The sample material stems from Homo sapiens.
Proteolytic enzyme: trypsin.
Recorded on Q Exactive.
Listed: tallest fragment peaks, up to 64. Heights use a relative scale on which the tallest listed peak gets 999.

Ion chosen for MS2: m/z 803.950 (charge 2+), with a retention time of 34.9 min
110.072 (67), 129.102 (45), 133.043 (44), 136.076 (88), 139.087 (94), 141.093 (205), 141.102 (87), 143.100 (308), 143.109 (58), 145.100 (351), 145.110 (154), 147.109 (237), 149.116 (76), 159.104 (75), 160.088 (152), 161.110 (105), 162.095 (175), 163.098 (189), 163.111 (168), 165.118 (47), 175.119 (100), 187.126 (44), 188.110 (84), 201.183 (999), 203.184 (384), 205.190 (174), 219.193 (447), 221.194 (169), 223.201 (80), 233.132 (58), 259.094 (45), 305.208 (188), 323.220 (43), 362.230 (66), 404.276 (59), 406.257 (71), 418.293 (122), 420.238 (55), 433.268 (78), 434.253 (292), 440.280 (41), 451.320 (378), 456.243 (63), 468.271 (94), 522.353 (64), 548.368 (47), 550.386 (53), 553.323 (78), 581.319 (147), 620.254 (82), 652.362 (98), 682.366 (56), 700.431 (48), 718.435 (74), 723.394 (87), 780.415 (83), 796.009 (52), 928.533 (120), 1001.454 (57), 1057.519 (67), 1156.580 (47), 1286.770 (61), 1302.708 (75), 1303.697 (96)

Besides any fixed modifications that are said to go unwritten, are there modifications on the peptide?
Yes. The peptide carries the following: an iTRAQ 8-plex tag on the N-terminus and an iTRAQ 8-plex tag on K9.

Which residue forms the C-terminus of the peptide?
Lysine, written K.

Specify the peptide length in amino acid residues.
A total of 9 residues.

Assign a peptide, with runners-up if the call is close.
[iTRAQ8plex]-EFAAGYNVK[iTRAQ8plex] (0.99)

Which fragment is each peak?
[(136.08, "imm. Y"), (305.21, "cleaved tag"), (406.26, "a1+"), (434.25, "b1+"), (451.32, "y1+"), (550.39, "y2+"), (553.32, "a2+"), (581.32, "b2+"), (652.36, "b3+"), (723.39, "b4+"), (780.42, "b5+"), (1057.52, "b7+"), (1156.58, "b8+")]

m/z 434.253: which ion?
Peak m/z 434.253 -> b1+: the first residue (E), charge 1+.

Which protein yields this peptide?
Phospholipid hydroperoxide glutathione peroxidase GPX4 (GPX4, P36969), residues 118 to 126.

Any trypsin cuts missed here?
Count: 0.

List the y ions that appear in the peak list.
y1 and y2.